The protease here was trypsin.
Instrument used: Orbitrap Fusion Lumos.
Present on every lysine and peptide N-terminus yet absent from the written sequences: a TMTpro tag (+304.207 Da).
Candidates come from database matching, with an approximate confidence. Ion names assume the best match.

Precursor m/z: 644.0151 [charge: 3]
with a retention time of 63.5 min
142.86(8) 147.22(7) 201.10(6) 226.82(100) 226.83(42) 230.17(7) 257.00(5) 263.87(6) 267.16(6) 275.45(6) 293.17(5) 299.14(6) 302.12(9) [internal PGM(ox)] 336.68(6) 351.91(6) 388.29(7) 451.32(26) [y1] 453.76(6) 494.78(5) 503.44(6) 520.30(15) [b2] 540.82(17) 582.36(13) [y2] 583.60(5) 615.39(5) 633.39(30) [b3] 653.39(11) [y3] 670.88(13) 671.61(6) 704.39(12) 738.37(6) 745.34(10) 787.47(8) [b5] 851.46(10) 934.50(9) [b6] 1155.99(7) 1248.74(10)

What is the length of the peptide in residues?
Residue count: 12.

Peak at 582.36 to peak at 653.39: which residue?
They sit 71.03 apart, and that matches alanine (A) (residue mass 71.04).

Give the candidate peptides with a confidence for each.
SQLPGM(ox)VEDAMK (prob. 99%)